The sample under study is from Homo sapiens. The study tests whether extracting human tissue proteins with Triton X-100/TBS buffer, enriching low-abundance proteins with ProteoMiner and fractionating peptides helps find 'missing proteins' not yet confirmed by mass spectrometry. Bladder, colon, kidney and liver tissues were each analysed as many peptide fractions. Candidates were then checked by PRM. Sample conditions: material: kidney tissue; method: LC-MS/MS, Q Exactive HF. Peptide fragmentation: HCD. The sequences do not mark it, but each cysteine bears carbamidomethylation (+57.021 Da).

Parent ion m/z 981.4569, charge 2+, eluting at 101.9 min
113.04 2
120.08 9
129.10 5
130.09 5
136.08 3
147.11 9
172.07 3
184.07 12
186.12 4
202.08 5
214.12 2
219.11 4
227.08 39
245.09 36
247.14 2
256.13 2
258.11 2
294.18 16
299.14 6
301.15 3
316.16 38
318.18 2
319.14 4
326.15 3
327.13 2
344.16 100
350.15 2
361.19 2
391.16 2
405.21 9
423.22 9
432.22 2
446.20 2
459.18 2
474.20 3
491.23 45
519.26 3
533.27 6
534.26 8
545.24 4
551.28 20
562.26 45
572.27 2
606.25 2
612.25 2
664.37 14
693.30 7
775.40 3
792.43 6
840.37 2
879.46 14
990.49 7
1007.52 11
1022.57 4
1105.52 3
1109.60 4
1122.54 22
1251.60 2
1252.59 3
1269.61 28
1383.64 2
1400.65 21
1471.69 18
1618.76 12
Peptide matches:
* [Carbamyl]-SNVFAMFDQSQIQEFK (very high, 99%)
PTMs: carbamylation on the N-terminus
Molecular formula: C87H128N22O28S
Calculated monoisotopic mass: 1960.8989 Da
Share of listed intensity explained: 91%
Cleavages seen: 14 of 15
Measured neutral mass: 1960.899 Da
Peak annotations:
ion	m/z
y1	147.11
y2	294.18
y3	423.22
y4	551.28
y5	664.37
y6	792.43
y7	879.46
y8	1007.52
y9	1122.54
y10	1269.61
y11	1400.65
y12	1471.69
y13	1618.76
b2	245.09
b3	344.16
b4	491.23
b5	562.26
b6	693.30
b7	840.37
y1-H2O	129.10
y1-NH3	130.09
y3-H2O	405.21
y4-H2O	533.27
y4-NH3	534.26
y6-NH3	775.40
y8-NH3	990.49
y9-NH3	1105.52
y10-H2O	1251.60
y10-NH3	1252.59
y11-NH3	1383.64
b2-H2O	227.08
b3-H2O	326.15
b3-NH3	327.13
b4-NH3	474.20
b5-NH3	545.24
a3	316.16
int. NV-CO	186.12
int. NV	214.12
int. FA	219.11
int. VF	247.14
int. QE	258.11
int. VFA	318.18
int. FAM	350.15
int. NVF	361.19
int. FDQ	391.16
int. NVFA	432.22
int. DQSQ	459.18
F immonium	120.08